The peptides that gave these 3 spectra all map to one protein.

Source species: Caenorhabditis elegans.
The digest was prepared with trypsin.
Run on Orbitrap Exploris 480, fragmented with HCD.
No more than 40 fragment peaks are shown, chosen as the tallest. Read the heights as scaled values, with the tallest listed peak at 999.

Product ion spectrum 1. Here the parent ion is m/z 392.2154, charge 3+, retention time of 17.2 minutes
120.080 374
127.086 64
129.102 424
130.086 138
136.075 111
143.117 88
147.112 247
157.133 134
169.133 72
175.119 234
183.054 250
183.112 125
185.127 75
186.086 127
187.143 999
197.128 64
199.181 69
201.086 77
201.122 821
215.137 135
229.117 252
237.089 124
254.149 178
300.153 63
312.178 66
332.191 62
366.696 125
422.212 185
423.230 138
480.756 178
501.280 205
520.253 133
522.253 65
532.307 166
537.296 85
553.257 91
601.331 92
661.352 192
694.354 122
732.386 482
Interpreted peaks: y1-H2O+ = 129.102; y1-NH3+ = 130.086; y1+ = 147.112; a2+ = 187.143; b2-H2O+ = 197.128; b2+ = 215.137; int(DLA) = 300.153; y6++ = 366.696; y8++ = 480.756; y4+ = 532.307; y9++ = 537.296; y5+ = 661.352; y6+ = 732.386
Peptide: TLDLAEEQKK
Match confidence: 99%

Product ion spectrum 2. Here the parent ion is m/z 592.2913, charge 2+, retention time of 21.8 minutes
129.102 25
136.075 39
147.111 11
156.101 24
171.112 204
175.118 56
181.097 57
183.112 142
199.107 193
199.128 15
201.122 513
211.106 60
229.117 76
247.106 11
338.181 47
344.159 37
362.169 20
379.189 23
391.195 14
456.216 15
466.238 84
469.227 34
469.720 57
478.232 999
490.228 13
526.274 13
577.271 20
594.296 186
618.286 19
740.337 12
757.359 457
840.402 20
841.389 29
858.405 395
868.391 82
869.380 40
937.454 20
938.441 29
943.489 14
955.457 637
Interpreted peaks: Imm-Y = 136.075; int(PT-CO) = 171.112; y1+ = 175.118; int(PT-H2O) = 181.097; int(PT) = 199.107; a2+ = 201.122; b2-H2O+ = 211.106; b2+ = 229.117; y2+ = 338.181; int(PTY-H2O) = 344.159; int(PTY) = 362.169; y3+ = 466.238; y7-H2O++ = 469.227; y7-NH3++ = 469.720; y7++ = 478.232; int(PTYQ) = 490.228; y4-NH3+ = 577.271; y4+ = 594.296; int(PTYQQ) = 618.286; y5-NH3+ = 740.337; y5+ = 757.359; y6-H2O+ = 840.402; y6+ = 858.405; y7-H2O+ = 937.454; y7+ = 955.457
Peptide: EVPTYQQYR
Match confidence: 99%

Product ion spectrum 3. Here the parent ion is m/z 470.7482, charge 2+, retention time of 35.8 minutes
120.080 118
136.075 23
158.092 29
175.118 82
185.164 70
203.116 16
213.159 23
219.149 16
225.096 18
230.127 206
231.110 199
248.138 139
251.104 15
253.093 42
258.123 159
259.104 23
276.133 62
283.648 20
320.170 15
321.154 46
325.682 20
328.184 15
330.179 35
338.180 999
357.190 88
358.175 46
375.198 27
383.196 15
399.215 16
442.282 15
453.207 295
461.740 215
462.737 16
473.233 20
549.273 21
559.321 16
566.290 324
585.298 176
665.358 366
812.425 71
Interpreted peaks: Imm-F = 120.080; Imm-Y = 136.075; y1-NH3+ = 158.092; y1+ = 175.118; int(VI-CO) = 185.164; int(VI) = 213.159; a2+ = 248.138; b2-H2O+ = 258.123; b2-NH3+ = 259.104; b2+ = 276.133; y4++ = 283.648; y2-H2O+ = 320.170; y2-NH3+ = 321.154; int(VID) = 328.184; y2+ = 338.180; b3-H2O+ = 357.190; b3-NH3+ = 358.175; b3+ = 375.198; y3+ = 453.207; precursor-H2O++ = 461.740; y4+ = 566.290; b5-H2O+ = 585.298; y5+ = 665.358; y6+ = 812.425
Peptide: QFVIDYR
Match confidence: 99%

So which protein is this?
Laminin-like protein lam-2 (lam-2, Q18823).